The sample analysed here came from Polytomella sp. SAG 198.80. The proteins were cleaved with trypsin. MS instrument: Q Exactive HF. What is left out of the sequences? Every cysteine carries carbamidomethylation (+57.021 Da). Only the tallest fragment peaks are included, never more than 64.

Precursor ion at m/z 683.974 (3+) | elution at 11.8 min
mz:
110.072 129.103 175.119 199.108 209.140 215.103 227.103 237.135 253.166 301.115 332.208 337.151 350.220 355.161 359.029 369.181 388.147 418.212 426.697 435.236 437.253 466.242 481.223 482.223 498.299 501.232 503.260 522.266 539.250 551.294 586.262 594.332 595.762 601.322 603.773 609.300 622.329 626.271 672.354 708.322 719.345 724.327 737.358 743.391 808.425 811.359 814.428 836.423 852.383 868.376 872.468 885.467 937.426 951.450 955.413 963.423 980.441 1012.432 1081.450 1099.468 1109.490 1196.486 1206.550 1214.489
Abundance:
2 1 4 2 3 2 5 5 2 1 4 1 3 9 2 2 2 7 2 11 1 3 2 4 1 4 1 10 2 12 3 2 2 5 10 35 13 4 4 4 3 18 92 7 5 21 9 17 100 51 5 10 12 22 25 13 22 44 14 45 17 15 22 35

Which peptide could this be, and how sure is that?
* HVLSGGADVDSGSGSDSSPYR, 0.99

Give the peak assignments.
immonium H at 110.072; y1 at 175.119; a2 at 209.140; internal-DV at 215.103; b2 at 237.135; internal-GGAD at 301.115; b3-H2O at 332.208; b3 at 350.220; b8++ at 369.181; y3-NH3 at 418.212; y3 at 435.236; b4 at 437.253; y4 at 522.266; b12-H2O++ at 539.250; b6 at 551.294; a7 at 594.332; y5 at 609.300; b7 at 622.329; b8-H2O at 719.345; y6 at 724.327; b8 at 737.358; y7 at 811.359; b9 at 836.423; y8 at 868.376; b10 at 951.450; y9 at 955.413; y10 at 1012.432; y11-H2O at 1081.450; y11 at 1099.468; y12-H2O at 1196.486; y12 at 1214.489

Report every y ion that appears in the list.
y1, y3, y4, y5, y6, y7, y8, y9, y10, y11 and y12.